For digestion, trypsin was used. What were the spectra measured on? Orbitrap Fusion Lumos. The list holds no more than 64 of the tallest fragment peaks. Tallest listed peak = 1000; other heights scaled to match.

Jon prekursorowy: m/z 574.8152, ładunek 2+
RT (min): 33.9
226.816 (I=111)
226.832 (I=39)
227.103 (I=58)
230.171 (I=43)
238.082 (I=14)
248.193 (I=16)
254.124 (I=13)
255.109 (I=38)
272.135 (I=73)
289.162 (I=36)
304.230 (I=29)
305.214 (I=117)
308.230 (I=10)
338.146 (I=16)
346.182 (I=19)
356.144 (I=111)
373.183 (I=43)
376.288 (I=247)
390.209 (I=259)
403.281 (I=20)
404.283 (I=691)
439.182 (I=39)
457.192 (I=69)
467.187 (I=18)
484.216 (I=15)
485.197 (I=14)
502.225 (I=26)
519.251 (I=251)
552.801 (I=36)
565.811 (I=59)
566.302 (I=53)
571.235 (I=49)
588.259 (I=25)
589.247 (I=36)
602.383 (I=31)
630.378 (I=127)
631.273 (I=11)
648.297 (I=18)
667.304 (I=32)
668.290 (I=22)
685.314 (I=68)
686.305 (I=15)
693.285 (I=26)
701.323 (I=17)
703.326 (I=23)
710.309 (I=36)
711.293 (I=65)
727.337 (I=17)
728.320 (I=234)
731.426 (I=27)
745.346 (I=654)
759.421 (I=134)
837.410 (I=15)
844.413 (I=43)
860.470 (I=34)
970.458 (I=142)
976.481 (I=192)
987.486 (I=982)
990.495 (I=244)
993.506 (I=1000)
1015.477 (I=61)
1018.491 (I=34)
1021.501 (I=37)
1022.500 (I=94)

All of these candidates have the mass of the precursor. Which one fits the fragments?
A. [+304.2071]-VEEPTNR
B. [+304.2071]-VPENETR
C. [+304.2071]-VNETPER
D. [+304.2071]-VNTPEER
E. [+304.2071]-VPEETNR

The answer is E, [+304.2071]-VPEETNR. In terms of matched b and y ions, the counts are 7 for A, 6 for B, 3 for C, 3 for D and 9 for E.

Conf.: very high, 99%
Annotated peaks: internal PE at 227.103, y2-NH3 at 272.135, y2 at 289.162, tag ion at 305.214, internal PEE at 356.144, a1 at 376.288, y3 at 390.209, b1 at 404.283, internal PEET at 457.192, y4-NH3 at 502.225, y4 at 519.251, p-H2O^2 at 565.811, p-NH3^2 at 566.302, internal PEETN at 571.235, a3 at 602.383, b3 at 630.378, y5-NH3 at 631.273, y5 at 648.297, y6-H2O at 727.337, y6-NH3 at 728.320, a4 at 731.426, y6 at 745.346, b4 at 759.421, b5 at 860.470